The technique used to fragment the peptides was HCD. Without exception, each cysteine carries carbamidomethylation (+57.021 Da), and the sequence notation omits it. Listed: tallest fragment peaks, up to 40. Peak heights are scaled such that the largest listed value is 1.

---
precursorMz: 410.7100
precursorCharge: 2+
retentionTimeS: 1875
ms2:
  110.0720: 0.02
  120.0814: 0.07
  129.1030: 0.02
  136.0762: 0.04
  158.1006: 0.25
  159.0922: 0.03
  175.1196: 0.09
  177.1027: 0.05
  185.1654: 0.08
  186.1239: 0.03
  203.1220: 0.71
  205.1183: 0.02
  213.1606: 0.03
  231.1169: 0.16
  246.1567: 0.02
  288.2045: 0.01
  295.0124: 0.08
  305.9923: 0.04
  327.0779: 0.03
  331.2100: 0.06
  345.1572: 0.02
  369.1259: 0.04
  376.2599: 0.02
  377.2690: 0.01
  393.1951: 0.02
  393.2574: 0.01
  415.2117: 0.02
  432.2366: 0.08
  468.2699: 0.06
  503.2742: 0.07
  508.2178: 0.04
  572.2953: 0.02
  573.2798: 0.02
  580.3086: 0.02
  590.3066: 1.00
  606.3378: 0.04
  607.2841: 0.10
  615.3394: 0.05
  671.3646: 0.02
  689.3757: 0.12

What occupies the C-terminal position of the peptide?
R, arginine.

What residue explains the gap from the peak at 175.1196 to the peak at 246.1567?
Observed difference: 71.0371. Matching residue: alanine (A). Residue mass: 71.0371.

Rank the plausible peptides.
MVSAWAR 99%

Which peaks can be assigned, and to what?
{"175.1196": "y1+", "246.1567": "y2+", "432.2366": "y3+", "503.2742": "y4+", "590.3066": "y5+", "689.3757": "y6+", "231.1169": "b2+", "415.2117": "y3-NH3+", "572.2953": "y5-H2O+", "573.2798": "y5-NH3+", "671.3646": "y6-H2O+", "203.1220": "a2+", "345.1572": "int. SAW", "159.0922": "Imm-W"}